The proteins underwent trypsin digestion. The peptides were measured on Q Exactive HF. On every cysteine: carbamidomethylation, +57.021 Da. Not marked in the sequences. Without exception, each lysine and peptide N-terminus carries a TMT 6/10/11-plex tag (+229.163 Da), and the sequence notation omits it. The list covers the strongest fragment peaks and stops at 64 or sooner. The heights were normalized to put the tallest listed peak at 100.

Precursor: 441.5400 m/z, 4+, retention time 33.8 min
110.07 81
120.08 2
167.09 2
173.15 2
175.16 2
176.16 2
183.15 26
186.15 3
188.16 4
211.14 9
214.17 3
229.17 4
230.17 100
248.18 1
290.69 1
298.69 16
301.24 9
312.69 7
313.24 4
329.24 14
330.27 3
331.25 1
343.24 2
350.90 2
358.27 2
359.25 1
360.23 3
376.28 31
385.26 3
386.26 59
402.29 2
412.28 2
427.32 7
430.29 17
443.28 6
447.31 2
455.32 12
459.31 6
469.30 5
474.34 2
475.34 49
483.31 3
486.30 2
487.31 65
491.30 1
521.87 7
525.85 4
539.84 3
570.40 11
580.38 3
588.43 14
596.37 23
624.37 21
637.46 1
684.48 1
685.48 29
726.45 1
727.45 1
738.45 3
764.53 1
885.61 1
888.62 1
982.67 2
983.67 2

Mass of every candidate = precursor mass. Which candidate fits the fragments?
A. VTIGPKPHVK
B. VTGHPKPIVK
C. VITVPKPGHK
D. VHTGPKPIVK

It's B: VTGHPKPIVK.

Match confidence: 90%
Peak assignments: 230.17 -> tag ion, 110.07 -> imm. H, 487.31 -> b3, 475.34 -> y2, 376.28 -> y1, 685.48 -> y4, 183.15 -> internal PI-CO, 596.37 -> a4, 624.37 -> b4, 430.29 -> b2, 588.43 -> y3, 329.24 -> b1, 455.32 -> internal PK, 570.40 -> y6^2+, 301.24 -> a1, 211.14 -> internal PI, 521.87 -> y5^2+, 312.69 -> b4^2+, 427.32 -> internal PK-CO, 459.31 -> a3, 469.30 -> b3-H2O, 539.84 -> b6^2+, 360.23 -> b6^3+, 358.27 -> y1-H2O, 402.29 -> a2, 412.28 -> b2-H2O, 343.24 -> y4^2+, 359.25 -> y1-NH3, 764.53 -> internal PKPIV